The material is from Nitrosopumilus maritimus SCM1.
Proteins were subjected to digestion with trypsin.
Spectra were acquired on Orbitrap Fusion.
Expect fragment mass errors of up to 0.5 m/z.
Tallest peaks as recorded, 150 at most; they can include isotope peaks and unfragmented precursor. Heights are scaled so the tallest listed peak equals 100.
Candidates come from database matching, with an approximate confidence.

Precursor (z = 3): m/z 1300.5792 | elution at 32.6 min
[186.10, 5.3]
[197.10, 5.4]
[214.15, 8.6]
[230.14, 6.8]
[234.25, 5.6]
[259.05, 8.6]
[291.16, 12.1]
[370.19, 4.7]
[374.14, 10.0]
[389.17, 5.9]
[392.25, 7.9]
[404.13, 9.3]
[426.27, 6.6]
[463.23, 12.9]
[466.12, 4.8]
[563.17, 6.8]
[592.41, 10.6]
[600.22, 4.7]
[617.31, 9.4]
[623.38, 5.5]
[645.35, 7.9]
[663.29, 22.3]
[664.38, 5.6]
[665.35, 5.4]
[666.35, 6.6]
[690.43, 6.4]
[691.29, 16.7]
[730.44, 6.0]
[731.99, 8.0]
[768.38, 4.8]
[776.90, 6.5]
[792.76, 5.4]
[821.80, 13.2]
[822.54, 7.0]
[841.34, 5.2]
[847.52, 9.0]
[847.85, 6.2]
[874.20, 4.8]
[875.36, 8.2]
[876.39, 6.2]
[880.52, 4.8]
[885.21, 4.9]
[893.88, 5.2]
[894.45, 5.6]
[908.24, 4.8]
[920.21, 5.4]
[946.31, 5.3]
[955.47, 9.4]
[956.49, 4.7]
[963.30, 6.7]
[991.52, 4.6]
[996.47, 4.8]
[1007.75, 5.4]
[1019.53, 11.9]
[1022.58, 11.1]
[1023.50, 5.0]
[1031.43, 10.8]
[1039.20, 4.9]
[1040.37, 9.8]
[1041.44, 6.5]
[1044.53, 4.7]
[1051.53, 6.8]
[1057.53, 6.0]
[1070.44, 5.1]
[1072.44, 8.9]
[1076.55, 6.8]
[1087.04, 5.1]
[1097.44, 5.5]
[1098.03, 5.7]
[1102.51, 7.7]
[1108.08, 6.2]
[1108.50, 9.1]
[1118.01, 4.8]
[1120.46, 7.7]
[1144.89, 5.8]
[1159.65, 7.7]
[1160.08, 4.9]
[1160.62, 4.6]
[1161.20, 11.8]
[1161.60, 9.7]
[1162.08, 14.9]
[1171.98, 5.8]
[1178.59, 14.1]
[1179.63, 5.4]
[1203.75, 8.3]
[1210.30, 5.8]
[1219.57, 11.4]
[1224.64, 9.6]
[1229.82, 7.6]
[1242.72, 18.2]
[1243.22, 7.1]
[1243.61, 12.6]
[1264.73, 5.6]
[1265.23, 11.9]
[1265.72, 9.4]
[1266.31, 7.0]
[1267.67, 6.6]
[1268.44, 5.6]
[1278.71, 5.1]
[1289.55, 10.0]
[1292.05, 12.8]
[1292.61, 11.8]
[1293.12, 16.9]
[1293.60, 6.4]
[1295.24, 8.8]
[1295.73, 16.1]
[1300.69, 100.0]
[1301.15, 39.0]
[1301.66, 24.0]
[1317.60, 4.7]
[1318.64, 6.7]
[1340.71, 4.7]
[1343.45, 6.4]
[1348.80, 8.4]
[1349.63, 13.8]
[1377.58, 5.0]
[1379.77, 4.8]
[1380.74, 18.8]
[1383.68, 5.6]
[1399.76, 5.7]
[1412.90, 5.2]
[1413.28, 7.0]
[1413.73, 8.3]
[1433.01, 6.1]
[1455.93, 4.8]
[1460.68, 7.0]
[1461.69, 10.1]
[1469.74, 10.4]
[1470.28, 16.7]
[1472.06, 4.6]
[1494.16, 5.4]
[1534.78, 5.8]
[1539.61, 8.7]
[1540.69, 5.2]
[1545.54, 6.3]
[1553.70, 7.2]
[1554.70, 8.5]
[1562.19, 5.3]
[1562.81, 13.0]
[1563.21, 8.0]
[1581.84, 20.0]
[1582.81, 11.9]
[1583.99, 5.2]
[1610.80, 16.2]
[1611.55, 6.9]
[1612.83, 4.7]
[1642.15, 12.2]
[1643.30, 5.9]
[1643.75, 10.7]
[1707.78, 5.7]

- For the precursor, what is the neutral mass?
  3898.716 Da; that is (m/z − 1.00728) times 3.

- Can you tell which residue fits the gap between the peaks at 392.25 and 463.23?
  The gap is 70.98, which matches alanine (A), residue mass 71.04.

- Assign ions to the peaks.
  y2	234.25
y3	291.16
y4	392.25
y5	463.23
y6	592.41
y7	663.29
y9	847.52
y12	1178.59
y14²⁺	690.43
y15	1539.61
y16	1610.80
y23²⁺	1161.20
y24²⁺	1242.72
y25²⁺	1292.05
y26²⁺	1348.80
y27²⁺	1412.90
y30²⁺	1562.19
y31²⁺	1642.15
y34³⁺	1229.82
b2	214.15
b3	374.14
b5	617.31
b8	963.30
b11	1317.60
b26²⁺	1470.28
b5-NH3	600.22
b8-NH3	946.31
b19-H2O²⁺	1087.04
b21-H2O²⁺	1171.98
a2	186.10
y7+i	664.38
y12+i	1179.63
y15+i	1540.69

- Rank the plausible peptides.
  {"VNC[Carbamidomethyl]NEC[Carbamidomethyl]GELQIVYSHASTQVAC[Carbamidomethyl]NSC[Carbamidomethyl]GNAIAEATGSK": "firm, 99%"}

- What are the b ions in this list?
  b2, b3, b5, b8, b11 and b26.

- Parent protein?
  Small ribosomal subunit protein eS27 (rps27e, A9A5Z8), residues 18 to 53.

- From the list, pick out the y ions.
  y2, y3, y4, y5, y6, y7, y9, y12, y14, y15, y16, y23, y24, y25, y26, y27, y30, y31 and y34.